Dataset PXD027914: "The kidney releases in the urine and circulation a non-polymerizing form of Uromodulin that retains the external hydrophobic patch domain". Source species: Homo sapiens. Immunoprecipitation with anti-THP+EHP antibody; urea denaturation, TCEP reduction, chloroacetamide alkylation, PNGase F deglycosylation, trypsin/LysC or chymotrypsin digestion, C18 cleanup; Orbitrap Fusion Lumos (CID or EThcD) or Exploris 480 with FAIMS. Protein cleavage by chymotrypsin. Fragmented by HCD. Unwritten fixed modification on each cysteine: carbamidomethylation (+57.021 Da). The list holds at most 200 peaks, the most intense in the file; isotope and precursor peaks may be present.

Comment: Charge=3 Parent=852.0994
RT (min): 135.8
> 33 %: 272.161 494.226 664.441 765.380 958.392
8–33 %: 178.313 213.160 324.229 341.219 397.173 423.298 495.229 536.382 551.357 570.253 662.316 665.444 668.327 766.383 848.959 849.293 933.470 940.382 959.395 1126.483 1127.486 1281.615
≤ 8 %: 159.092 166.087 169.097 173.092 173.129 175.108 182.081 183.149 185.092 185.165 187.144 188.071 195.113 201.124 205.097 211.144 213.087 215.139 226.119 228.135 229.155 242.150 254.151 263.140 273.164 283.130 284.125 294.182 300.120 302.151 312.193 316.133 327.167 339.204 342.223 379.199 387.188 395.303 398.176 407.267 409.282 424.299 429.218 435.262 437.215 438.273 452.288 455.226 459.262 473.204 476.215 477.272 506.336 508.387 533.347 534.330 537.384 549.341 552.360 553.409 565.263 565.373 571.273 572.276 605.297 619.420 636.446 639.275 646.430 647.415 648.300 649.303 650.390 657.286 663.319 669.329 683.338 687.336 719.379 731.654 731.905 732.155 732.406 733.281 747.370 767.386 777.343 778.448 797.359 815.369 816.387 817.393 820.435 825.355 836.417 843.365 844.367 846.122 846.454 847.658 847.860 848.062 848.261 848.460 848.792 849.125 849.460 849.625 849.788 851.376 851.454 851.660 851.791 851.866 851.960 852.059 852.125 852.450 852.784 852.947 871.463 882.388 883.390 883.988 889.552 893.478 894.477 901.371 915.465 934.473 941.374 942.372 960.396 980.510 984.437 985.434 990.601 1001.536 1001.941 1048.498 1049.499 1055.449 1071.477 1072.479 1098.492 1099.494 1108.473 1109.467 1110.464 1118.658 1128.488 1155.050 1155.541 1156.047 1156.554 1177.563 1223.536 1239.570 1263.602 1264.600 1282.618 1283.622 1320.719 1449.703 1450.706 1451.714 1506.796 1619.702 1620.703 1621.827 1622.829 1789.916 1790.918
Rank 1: VLQPLLPQTQDSWDPAPPPSDPGV [very strong, 99%]
Chemical formula: C116H176N28O37
Bonds covered: 18 of 23
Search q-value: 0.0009
Measured neutral mass: 2553.276 Da
Assigned peaks: 494.226 -> PPPSD internal | 765.380 -> y8 | 272.161 -> y3 | 664.441 -> b6 | 766.383 -> y8 isotope | 397.173 -> PPSD internal | 668.327 -> y7 | 495.229 -> PPPSD internal isotope | 341.219 -> b3 | 324.229 -> PLL internal | 665.444 -> b6 isotope | 551.357 -> b5 | 933.470 -> y10 | 570.253 -> PQTQD internal | 213.160 -> b2 | 387.188 -> y4 | 571.273 -> y6 | 273.164 -> y3 isotope | 159.092 -> immonium W | 185.165 -> a2 | 747.370 -> y8-H2O | 657.286 -> PQTQDS internal | 379.199 -> PPPS internal | 455.226 -> PQTQ internal | 534.330 -> b5-NH3 | 669.329 -> y7 isotope | 934.473 -> y10 isotope | 1048.498 -> y11 | 767.386 -> y8 2nd isotope | 300.120 -> PSD internal | 636.446 -> a6 | 836.417 -> y9 | 1790.918 -> b16 isotope | 339.204 -> LQP internal | 1789.916 -> b16 | 452.288 -> LQPL internal | 646.430 -> b6-H2O | 398.176 -> PPSD internal isotope | 1622.829 -> b14 isotope | 284.125 -> DPA internal | 473.204 -> QTQD internal | 438.273 -> b4 | 647.415 -> b6-NH3 | 342.223 -> b3 isotope | 327.167 -> PQT internal | 552.360 -> b5 isotope | 1621.827 -> b14 | 1320.719 -> b12 | 175.108 -> y2 | 1506.796 -> b13 | 549.341 -> PLLPQ internal | 254.151 -> y3-H2O | 572.276 -> y6 isotope | 915.465 -> y10-H2O | 889.552 -> b8 | 1049.499 -> y11 isotope | 1118.658 -> b10 | 990.601 -> b9 | 650.390 -> PLLPQT internal | 533.347 -> b5-H2O